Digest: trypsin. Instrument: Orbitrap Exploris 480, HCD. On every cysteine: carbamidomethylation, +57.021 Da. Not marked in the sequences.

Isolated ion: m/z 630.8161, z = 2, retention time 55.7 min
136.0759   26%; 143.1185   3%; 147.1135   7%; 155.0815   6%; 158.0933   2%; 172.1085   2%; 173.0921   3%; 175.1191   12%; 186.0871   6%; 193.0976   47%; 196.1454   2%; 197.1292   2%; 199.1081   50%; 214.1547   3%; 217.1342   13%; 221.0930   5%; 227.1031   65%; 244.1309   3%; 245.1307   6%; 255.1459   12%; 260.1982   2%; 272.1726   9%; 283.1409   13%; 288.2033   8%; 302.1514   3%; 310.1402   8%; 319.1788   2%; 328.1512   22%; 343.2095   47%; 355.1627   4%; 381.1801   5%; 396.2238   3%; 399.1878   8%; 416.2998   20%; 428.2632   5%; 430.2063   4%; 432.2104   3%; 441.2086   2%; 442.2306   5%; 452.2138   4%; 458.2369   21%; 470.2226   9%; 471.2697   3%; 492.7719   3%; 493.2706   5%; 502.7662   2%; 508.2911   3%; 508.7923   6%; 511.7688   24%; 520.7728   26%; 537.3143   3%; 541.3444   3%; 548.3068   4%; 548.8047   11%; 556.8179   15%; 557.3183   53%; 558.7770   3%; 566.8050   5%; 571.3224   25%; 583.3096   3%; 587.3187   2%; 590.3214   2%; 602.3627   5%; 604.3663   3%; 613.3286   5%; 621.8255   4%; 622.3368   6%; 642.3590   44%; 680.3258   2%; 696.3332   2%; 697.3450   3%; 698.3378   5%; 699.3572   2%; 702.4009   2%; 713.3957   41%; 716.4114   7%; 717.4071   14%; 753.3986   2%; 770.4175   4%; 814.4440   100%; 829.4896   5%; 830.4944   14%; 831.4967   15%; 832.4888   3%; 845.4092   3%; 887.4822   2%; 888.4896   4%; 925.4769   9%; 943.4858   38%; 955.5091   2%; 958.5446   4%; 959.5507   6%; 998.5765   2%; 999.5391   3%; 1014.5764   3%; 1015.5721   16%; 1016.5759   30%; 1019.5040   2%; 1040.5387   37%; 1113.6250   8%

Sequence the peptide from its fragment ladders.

From precursor m/z 630.8161 and charge 2+, the neutral mass comes to 1259.618 Da.

The y-ion series, read from the C-terminus, with a start of 19.018 (water plus a proton):
y1 175.1191: +156.1013 = R
y2 272.1726: +97.0535 = P
y3 343.2095: +71.0369 = A
y4 458.2369: +115.0274 = D
y5 571.3224: +113.0855 = L/I
y6 642.3590: +71.0366 = A
y7 713.3957: +71.0367 = A
y8 814.4440: +101.0483 = T
y9 943.4858: +129.0418 = E
y10 1040.5387: +97.0529 = P
The last y ion falls 220.09 short of MH+, which corresponds to a gap that could be G + Y

These steps get as far as <220.09>PETAALDAPR, leaving the gaps open. L = Leu or Ile.

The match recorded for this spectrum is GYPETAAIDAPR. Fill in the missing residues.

- GY: calculated 220.085, observed 220.09
Peptide mass: 1259.615 Da (calculated).

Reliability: very strong, 99%
Annotation:
imm Y: 136.0759
internal TA-H2O: 155.0815
y1-NH3: 158.0933
internal TA: 173.0921
y1: 175.1191
a2: 193.0976
internal PE-CO: 199.1081
b2: 221.0930
internal PE: 227.1031
internal TAA: 244.1309
y2-NH3: 255.1459
y2: 272.1726
internal PET-H2O: 310.1402
internal PET: 328.1512
y3: 343.2095
internal PETA: 399.1878
y4-NH3: 441.2086
y4: 458.2369
internal PETAA: 470.2226
y10-H2O 2+: 511.7688
y10 2+: 520.7728
y5: 571.3224
internal PETAAI: 583.3096
y6: 642.3590
y7: 713.3957
y8: 814.4440
y9-H2O: 925.4769
y9: 943.4858
y10: 1040.5387
Looks chimeric with: FPGQLNADLRK, charge 2, m/z 629.85; its peaks: y1 147.1135, b2 245.1307, b3 302.1514, y3 416.2998, b4 430.2063, y5 602.3627, y6 716.4114, y7 829.4896, y9 1014.5764